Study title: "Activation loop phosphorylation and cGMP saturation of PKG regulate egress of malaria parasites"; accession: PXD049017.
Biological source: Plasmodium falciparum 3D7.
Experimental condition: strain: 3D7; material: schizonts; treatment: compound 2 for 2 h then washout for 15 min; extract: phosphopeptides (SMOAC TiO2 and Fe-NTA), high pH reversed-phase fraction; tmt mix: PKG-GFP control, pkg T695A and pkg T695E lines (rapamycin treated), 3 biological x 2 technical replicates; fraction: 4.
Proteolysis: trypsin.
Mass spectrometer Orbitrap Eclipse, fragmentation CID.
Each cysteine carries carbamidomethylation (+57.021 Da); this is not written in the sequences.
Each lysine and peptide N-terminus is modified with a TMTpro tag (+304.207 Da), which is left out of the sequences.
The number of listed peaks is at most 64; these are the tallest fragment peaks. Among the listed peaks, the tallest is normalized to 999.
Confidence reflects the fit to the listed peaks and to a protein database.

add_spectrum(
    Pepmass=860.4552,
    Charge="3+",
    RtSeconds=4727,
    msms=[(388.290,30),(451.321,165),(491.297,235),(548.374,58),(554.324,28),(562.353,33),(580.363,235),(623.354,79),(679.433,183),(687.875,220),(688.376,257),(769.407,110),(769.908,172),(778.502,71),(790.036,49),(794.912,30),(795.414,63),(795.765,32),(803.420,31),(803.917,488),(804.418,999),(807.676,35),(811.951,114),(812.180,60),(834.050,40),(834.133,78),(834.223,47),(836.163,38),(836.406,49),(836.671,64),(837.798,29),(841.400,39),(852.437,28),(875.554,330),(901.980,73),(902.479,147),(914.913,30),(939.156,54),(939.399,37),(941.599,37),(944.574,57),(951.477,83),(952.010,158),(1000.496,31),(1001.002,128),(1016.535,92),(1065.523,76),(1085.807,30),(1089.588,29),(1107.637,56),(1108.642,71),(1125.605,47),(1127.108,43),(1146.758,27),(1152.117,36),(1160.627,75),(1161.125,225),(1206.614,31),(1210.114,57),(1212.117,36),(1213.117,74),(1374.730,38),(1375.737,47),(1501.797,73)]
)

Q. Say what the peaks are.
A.
* 451.321 = y1
* 580.363 = y2
* 679.433 = y3
* 778.502 = y4
* 875.554 = y5
* 491.297 = b3(2+)
* 623.354 = b5(2+)
* 1374.730 = b6
* 687.875 = b6(2+)
* 769.407 = b7(2+)
* 1000.496 = b11(2+)
* 562.353 = y2-18
* 944.574 = y6-98
* 1107.637 = y7-98
* 554.324 = y7-98(2+)
* 803.917 = b8-98(2+)
* 852.437 = b9-98(2+)
* 901.980 = b10-98(2+)
* 688.376 = b6(2+)+i
* 769.908 = b7(2+)+i
* 902.479 = b10-98(2+)+i
* 1108.642 = y7-98+i
* 1375.737 = b6+i

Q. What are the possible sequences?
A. KEDTYEYS(+79.97)PVVEK
How sure: 99%